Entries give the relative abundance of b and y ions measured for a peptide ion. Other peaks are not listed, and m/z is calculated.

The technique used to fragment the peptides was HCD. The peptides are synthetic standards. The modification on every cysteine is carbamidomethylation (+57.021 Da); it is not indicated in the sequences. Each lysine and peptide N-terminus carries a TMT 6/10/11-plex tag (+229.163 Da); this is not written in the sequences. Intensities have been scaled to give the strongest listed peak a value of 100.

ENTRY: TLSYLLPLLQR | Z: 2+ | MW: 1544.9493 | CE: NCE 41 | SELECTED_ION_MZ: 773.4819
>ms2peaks
175.119 [57] [y1]
303.178 [9] [y2]
331.218 [51] [b1]
444.302 [25] [b2]
529.346 [4] [y4]
531.334 [38] [b3]
626.398 [38] [y5]
694.397 [73] [b4]
739.482 [17] [y6]
807.481 [100] [b5]
852.567 [13] [y7]
920.565 [60] [b6]
1015.630 [15] [y8]
1017.618 [2] [b7]
1102.662 [30] [y9]
1130.702 [6] [b8]
1215.746 [26] [y10]
$$$$

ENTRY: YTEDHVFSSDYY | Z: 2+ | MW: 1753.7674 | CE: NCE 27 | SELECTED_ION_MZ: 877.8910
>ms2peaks
345.145 [4] [y2]
393.234 [1] [b1]
487.743 [34] [b6²⁺]
561.277 [21] [b7²⁺]
604.793 [12] [b8²⁺]
623.324 [4] [b3]
634.235 [1] [y5]
648.309 [3] [b9²⁺]
705.822 [100] [b10²⁺]
738.351 [23] [b4]
781.304 [5] [y6]
787.354 [26] [b11²⁺]
875.410 [36] [b5]
974.478 [32] [b6]
1017.431 [2] [y8]
1121.547 [10] [b7]
1208.578 [2] [b8]
1410.637 [3] [b10]
$$$$

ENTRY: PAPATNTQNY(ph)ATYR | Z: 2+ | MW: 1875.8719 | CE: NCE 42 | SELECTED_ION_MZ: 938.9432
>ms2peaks
175.119 [75] [y1]
327.223 [14] [b1]
338.182 [26] [y2]
398.260 [100] [b2]
439.230 [16] [y3]
495.313 [6] [b3]
510.267 [14] [y4]
566.350 [24] [b4]
667.398 [14] [b5]
781.441 [20] [b6]
867.340 [6] [y6]
882.488 [9] [b7]
1010.547 [8] [b8]
1096.446 [8] [y8]
1124.590 [7] [b9]
1479.626 [15] [y12]
$$$$